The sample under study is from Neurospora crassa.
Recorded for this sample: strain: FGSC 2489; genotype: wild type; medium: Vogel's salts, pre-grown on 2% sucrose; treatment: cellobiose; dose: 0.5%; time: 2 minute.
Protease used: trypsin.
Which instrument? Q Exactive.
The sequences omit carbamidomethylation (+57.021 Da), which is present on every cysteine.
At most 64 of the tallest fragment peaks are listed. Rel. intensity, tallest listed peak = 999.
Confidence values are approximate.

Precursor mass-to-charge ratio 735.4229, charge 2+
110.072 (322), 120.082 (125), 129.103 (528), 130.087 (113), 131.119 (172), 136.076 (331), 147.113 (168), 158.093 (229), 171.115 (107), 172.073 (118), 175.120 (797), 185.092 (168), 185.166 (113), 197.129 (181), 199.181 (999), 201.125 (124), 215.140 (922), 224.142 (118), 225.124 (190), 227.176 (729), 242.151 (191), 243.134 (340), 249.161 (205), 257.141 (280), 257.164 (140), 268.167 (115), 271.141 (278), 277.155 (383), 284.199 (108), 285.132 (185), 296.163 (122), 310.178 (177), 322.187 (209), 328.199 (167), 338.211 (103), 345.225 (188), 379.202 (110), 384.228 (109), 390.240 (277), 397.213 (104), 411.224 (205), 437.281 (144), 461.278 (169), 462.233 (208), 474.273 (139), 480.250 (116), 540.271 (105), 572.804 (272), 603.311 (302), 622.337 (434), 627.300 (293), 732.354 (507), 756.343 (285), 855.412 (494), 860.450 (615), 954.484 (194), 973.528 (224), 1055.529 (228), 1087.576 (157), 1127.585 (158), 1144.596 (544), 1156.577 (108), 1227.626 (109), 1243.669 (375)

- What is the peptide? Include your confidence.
  - LLVGNLKEEEVAR, 99%

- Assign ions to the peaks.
  199.181 → a2
175.120 → y1
227.176 → b2
860.450 → y7
1144.596 → y10
732.354 → y6
622.337 → y11^2
1243.669 → y11
603.311 → y5
271.141 → internal-VGN
572.804 → y10^2
158.093 → y1-NH3
973.528 → y8
345.225 → y3
328.199 → y3-NH3
1087.576 → y9
474.273 → y4
172.073 → internal-GN
384.228 → internal-LVGN
171.115 → internal-VA

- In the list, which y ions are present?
  y1, y3, y4, y5, y6, y7, y8, y9, y10 and y11.

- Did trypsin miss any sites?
  missed=1; after K7.